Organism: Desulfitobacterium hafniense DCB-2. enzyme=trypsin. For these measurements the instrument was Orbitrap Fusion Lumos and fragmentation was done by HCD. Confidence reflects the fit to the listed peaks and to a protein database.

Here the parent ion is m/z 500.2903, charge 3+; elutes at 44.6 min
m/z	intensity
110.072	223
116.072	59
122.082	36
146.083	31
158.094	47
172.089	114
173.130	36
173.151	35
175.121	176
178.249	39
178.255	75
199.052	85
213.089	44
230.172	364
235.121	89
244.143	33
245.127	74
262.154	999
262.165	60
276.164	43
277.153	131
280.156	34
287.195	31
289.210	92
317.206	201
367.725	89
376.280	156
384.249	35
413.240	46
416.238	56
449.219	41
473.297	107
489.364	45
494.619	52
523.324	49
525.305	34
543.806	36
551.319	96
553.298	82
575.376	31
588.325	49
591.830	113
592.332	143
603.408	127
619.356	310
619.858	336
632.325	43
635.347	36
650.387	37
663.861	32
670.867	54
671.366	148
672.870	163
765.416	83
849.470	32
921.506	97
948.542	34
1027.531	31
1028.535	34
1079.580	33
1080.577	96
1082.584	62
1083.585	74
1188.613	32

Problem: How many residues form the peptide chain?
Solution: 9 amino acid residues.

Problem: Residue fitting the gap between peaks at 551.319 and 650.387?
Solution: Taking the difference yields 99.068, in agreement with valine (V), residue mass 99.068.

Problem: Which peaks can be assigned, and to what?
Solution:
- 175.121: y1
- 262.154: y2
- 367.725: y4++
- 849.470: y5
- 948.542: y6
- 591.830: y8++
- 317.206: b1
- 551.319: b3
- 276.164: b3++
- 650.387: b4
- 765.416: b5
- 619.356: b7++
- 158.094: y1-NH3
- 244.143: y2-H2O
- 245.127: y2-NH3
- 416.238: y5-H2O++
- 289.210: a1
- 523.324: a3
- 494.619: precursor-NH3+++
- 235.121: internal PH
- 449.219: internal PHVN[+0.9840]
- 473.297: internal N[+0.9840]K[+229.1629]
- 588.325: internal N[+0.9840]K[+229.1629]D
- 921.506: internal PHVN[+0.9840]K[+229.1629]D
- 110.072: Imm-H
- 230.172: whole tag
- 592.332: y8++ isotope
- 619.858: b7++ isotope

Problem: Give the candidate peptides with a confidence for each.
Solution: [+229.1629]-SPHVN[+0.9840]K[+229.1629]DSR [0.99]

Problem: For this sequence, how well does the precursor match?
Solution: Error +12.3 ppm vs. calculated m/z 500.2841.